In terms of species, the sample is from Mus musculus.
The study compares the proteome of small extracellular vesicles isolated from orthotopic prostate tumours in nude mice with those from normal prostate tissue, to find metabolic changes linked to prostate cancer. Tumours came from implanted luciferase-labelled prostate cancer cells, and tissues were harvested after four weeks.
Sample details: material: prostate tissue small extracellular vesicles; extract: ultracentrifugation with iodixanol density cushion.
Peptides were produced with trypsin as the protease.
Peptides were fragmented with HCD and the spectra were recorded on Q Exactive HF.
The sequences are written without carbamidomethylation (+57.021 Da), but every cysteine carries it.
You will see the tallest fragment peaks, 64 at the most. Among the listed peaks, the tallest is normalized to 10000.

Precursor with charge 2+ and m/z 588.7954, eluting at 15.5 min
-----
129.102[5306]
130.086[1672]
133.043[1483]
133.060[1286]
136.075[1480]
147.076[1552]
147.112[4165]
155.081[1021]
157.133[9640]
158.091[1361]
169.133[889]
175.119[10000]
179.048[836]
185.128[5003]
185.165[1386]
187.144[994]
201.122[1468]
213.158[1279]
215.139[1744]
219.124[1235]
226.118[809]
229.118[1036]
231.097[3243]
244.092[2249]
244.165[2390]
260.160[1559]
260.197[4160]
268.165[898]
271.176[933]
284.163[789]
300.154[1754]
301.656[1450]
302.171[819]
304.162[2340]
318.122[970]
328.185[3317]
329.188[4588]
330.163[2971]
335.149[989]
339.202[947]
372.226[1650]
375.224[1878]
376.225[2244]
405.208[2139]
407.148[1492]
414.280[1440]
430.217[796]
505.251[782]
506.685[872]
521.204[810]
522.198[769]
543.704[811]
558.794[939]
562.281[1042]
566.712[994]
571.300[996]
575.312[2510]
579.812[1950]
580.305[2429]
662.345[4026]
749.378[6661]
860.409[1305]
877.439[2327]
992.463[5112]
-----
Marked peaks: 157.133 [a2] | 158.091 [y1-NH3] | 175.119 [y1] | 185.128 [b2] | 300.154 [b3] | 304.162 [y2] | 405.208 [y3] | 430.217 [y8-H2O^2] | 575.312 [y5] | 662.345 [y6] | 749.378 [y7] | 860.409 [y8-NH3] | 877.439 [y8] | 992.463 [y9]
Candidate: ALDQSSGITER
Confidence: confident
Modified residues: none; Formula: C47H81N15O20; Precursor mass error: -1.7 ppm; Matched intensity: 40%; Protein match: Collagen alpha-5(VI) chain (Col6a5, A6H584); Location: 1794-1804; Protein's organism: Mus musculus; Observed mass: 1175.576 Da; Specificity: one end was not made by the enzyme; Stretches of unproven order: A1-L2, G7-I8